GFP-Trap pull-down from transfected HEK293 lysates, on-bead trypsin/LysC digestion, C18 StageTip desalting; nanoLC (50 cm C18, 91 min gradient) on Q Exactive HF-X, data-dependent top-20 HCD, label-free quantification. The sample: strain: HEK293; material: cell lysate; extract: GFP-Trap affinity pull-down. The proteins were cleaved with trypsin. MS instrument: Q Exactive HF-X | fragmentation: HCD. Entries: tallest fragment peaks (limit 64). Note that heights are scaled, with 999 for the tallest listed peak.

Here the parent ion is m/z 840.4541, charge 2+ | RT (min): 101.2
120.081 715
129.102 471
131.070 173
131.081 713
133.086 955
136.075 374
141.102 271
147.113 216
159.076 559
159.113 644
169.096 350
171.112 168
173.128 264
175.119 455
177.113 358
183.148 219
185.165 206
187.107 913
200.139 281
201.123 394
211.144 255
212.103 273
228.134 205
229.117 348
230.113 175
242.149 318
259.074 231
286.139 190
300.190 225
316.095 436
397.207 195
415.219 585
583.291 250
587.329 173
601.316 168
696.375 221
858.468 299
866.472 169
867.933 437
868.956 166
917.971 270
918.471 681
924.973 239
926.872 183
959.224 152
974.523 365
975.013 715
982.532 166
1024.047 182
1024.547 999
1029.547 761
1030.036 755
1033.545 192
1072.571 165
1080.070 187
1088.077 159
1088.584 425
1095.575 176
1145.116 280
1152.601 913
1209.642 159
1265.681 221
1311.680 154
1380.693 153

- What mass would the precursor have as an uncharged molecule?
  Taking the proton mass 1.00728 off the m/z and then multiplying by 2 gives 1678.894 Da.

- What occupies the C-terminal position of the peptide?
  Lysine, i.e. K.

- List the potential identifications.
  SVLDIGAGTGILSMFAK (prob. 0.99)

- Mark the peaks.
  120.081 immonium F; 129.102 y1-18; 147.113 y1; 159.113 a2; 169.096 b2-18; 187.107 b2; 200.139 y2-18; 201.123 y2-17; 212.103 int(AGT-18); 230.113 int(AGT); 242.149 int(IGA); 286.139 int(DIG); 300.190 b3; 397.207 b4-18; 415.219 b4; 583.291 y5; 696.375 y6; 866.472 y8; 1024.547 y10; 1095.575 y11; 1152.601 y12; 1265.681 y13; 1380.693 y14

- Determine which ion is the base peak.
  The peak at m/z 1024.547 is y10: the last 10 residues (GTGILSMFAK), charge 1+.

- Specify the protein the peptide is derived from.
  Protein arginine N-methyltransferase 9 (PRMT9, Q6P2P2), residues 180 to 196.

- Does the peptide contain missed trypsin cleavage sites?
  No.